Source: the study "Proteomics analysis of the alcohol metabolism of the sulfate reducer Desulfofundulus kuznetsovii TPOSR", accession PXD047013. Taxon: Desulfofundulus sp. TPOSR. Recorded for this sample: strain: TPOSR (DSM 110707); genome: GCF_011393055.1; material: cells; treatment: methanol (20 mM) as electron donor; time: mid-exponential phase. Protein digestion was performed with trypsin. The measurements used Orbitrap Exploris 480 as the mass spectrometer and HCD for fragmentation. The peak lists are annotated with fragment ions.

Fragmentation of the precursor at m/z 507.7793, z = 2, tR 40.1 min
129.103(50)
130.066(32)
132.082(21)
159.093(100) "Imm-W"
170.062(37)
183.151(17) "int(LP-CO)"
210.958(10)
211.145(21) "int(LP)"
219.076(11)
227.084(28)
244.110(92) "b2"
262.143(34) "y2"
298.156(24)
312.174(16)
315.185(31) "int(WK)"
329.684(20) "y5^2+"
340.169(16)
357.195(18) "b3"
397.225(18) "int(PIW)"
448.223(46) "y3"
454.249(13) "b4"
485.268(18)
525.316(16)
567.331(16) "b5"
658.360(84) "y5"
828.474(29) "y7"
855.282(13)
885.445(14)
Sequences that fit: {"WGLPIWKD": "99%"}
Elemental formula: C51H71N11O11 | Error: +10.4 ppm | Bond coverage: 6 of 7 | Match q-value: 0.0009 | Specificity: one end was not made by the enzyme | Residues whose order the peaks leave open: K7-D8